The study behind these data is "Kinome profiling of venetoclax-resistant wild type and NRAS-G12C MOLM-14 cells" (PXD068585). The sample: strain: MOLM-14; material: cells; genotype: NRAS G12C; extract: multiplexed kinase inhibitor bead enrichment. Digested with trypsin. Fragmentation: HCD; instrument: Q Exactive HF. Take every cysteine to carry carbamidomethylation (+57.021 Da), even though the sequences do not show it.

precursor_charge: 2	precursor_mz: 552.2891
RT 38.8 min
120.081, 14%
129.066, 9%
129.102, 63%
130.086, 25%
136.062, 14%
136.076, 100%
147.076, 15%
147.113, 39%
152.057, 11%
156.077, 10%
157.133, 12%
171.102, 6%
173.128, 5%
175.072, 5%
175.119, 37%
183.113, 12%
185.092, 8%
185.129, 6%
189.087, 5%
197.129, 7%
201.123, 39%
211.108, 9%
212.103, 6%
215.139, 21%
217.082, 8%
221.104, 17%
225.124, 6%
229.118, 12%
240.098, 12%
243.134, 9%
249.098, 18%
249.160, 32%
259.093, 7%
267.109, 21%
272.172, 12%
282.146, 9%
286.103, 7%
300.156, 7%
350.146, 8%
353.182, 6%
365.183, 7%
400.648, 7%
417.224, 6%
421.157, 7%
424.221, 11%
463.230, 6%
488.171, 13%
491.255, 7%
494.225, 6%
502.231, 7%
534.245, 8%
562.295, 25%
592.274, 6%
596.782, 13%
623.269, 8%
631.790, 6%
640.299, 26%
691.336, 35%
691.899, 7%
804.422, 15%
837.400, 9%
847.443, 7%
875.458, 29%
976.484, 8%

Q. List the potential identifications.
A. EVALEAQTSR
Certainty: near certain, 99%

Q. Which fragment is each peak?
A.
m/z 175.12: y1
m/z 491.26: y4
m/z 562.30: y5
m/z 691.34: y6
m/z 804.42: y7
m/z 875.46: y8
m/z 229.12: b2
m/z 300.16: b3
m/z 211.11: b2-H2O
m/z 282.15: b3-H2O
m/z 201.12: a2